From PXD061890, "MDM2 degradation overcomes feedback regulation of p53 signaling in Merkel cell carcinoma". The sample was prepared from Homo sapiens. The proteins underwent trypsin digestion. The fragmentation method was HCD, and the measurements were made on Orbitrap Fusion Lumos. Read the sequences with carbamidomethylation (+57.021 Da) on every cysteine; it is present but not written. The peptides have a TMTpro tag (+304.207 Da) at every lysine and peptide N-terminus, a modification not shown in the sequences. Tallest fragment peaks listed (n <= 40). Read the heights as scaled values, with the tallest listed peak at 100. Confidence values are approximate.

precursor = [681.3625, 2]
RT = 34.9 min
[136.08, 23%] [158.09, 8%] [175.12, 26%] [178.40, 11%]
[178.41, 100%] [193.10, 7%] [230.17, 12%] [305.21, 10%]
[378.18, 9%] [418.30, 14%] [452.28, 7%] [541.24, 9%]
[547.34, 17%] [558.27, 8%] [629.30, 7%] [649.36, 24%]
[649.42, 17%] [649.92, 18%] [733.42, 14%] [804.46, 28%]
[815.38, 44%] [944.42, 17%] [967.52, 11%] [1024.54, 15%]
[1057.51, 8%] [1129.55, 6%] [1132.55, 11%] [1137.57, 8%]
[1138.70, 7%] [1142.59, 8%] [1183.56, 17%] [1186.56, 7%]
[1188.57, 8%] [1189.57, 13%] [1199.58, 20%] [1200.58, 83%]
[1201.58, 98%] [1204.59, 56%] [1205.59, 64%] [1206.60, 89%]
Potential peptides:
- LEWAYGYR (0.99)
Modified residues: only the fixed ones | Chemical formula: C59[13C]7H93N13[15N]2O16 | Matched intensity: 27% | Cleavages seen: 7 of 7 | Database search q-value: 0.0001 | Order taken from the database: none
Interpreted peaks: {"136.08": "immonium Y", "158.09": "y1-NH3+", "175.12": "y1+", "305.21": "whole tag", "378.18": "y3-NH3+", "418.30": "b1+", "541.24": "y4-NH3+", "547.34": "b2+", "558.27": "y4+", "629.30": "y5+", "733.42": "b3+", "804.46": "b4+", "815.38": "y6+", "944.42": "y7+", "967.52": "b5+", "1024.54": "b6+"}